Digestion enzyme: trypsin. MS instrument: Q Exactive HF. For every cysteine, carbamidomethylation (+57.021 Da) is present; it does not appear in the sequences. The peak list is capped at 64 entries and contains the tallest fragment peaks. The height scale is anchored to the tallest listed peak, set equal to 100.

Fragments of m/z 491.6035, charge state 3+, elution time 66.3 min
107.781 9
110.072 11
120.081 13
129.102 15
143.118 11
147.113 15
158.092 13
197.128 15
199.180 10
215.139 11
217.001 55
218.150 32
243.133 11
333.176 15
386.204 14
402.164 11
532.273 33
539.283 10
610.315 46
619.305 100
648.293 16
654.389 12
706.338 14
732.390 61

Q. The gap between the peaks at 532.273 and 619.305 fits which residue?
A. gap=87.032; residue=serine (S); residue mass=87.032

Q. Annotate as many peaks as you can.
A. 129.102 is y1-H2O, 147.113 is y1, 215.139 is a2, 218.150 is y2, 243.133 is b2, 333.176 is y3, 386.204 is int LSNA, 402.164 is int SAQD, 532.273 is y5, 539.283 is b5-H2O, 610.315 is b6-H2O, 619.305 is y6, 732.390 is y7

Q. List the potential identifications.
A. EILSNALISAQDAK [99%]